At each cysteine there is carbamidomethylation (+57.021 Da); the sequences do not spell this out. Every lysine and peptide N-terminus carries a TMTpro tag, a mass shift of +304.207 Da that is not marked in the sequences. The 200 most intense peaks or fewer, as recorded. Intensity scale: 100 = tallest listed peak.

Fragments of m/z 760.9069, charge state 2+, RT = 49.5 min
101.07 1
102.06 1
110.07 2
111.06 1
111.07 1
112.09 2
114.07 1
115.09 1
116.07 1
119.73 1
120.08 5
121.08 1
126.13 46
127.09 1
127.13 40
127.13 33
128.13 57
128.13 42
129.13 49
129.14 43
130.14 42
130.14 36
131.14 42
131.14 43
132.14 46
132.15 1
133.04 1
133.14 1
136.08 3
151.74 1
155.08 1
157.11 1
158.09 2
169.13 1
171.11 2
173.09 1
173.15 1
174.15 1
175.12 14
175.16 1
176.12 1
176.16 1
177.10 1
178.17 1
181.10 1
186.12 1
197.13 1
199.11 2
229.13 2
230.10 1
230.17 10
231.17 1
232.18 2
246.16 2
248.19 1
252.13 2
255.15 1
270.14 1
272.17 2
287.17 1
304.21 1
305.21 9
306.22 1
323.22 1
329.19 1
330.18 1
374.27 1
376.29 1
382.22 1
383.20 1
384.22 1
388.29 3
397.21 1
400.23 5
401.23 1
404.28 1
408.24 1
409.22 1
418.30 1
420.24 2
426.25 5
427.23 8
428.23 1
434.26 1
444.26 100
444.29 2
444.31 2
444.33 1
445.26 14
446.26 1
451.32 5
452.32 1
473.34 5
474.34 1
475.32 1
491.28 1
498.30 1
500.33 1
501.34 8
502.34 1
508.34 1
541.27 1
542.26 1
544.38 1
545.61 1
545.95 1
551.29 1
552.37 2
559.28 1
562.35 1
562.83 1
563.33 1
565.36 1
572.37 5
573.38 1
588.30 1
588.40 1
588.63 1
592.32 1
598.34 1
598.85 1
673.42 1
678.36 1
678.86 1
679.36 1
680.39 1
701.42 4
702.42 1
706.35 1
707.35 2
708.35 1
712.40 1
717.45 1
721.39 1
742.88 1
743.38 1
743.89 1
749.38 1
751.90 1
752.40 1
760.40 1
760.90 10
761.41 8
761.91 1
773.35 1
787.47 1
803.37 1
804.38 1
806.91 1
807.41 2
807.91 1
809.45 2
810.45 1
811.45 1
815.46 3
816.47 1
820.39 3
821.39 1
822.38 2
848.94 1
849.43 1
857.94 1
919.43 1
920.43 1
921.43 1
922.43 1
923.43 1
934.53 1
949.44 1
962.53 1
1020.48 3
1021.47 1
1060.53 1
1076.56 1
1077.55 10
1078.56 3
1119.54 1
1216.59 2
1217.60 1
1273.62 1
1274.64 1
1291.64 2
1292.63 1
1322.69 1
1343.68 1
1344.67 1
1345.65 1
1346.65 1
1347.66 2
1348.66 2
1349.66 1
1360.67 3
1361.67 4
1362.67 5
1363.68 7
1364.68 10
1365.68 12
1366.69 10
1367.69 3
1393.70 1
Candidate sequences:
  PVAENFDPTAR (prob. 99%)
Formula: C61[13C]7H106N16[15N]2O21; Calculated monoisotopic mass: 1519.7955 Da; Error: +2.4 ppm; Explained intensity: 79%; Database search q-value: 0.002; Source protein: Ribulose bisphosphate carboxylase/oxygenase activase, chloroplastic (RCA, P10896); Measured neutral mass: 1519.799 Da; Order taken from the database: P8-T9
Identified fragments: 102.06: immonium E; 112.09: immonium R-NH3; 120.08: immonium F; 121.08: immonium F iso1; 126.13: tag reporter; 127.13: tag reporter; 127.13: tag reporter; 128.13: tag reporter; 128.13: tag reporter; 129.13: tag reporter; 129.14: tag reporter; 130.14: tag reporter; 130.14: tag reporter; 131.14: tag reporter; 131.14: tag reporter; 132.14: tag reporter; 132.15: tag reporter; 133.14: tag reporter; 155.08: int(TA-H2O); 157.11: y1-H2O; 158.09: y1-NH3; 171.11: int(VA); 173.09: int(TA); 175.12: y1; 176.12: y1 iso1; 181.10: int(PT-H2O); 199.11: int(PT); 229.13: y2-NH3; 246.16: y2; 252.13: int(PTA-H2O); 270.14: int(PTA); 305.21: intact tag; 306.22: intact tag iso1; 329.19: y3-H2O; 330.18: y3-NH3; 374.27: a1; 426.25: y4-H2O; 427.23: y4-NH3; 428.23: y4-NH3 iso1; 444.26: y4; 473.34: a2; 474.34: a2 iso1; 501.34: b2; 502.34: b2 iso1; 541.27: y5-H2O; 542.26: y5-NH3; 544.38: a3; 559.28: y5; 572.37: b3; 573.38: b3 iso1; 673.42: a4; 701.42: b4; 702.42: b4 iso1; 706.35: y6; 751.90: precursor-H2O++; 752.40: precursor-H2O++ iso1; 760.90: precursor++; 787.47: a5; 803.37: y7-NH3; 815.46: b5; 816.47: b5 iso1; 820.39: y7; 821.39: y7 iso1; 934.53: a6; 949.44: y8; 962.53: b6; 1020.48: y9; 1021.47: y9 iso1; 1060.53: b7-NH3; 1077.55: b7; 1078.56: b7 iso1; 1119.54: y10

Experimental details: Source species: Arabidopsis thaliana. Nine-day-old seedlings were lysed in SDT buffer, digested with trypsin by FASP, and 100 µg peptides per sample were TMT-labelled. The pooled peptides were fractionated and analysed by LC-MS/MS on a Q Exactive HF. Experimental condition: material: seedlings; medium: MS solid medium. The proteins had been digested by trypsin. Recorded with HCD fragmentation (instrument: Q Exactive HF).